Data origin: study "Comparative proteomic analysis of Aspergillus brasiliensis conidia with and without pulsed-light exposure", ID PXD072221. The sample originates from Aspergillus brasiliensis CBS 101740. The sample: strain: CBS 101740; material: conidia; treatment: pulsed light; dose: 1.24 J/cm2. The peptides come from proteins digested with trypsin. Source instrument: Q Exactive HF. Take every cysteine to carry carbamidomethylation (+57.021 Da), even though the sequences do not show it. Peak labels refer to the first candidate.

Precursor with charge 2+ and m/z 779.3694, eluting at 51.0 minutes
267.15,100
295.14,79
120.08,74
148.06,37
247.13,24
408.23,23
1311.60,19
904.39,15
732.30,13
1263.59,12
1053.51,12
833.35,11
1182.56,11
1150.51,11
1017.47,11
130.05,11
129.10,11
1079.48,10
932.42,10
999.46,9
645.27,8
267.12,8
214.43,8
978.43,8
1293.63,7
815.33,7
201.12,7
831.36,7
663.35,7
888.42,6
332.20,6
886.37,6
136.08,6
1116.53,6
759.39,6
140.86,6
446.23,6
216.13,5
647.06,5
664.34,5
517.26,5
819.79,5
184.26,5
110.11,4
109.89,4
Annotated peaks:
120.08 → imm(F)
130.05 → y1-H2O
148.06 → y1
216.13 → int. SK
247.13 → y2
267.15 → a2
295.14 → b2
332.20 → int. FLA
408.23 → b3
978.43 → y8
1053.51 → b9
1079.48 → y9
1150.51 → y10
1182.56 → b10
1263.59 → y11
1311.60 → b11
Proposed sequence: FFLATSKEEEEVE, firm
Elemental formula: C70H104N14O26; Bond coverage: 8 of 12; Precursor neutral mass: 1556.724 Da; Order taken from the database: S6-E9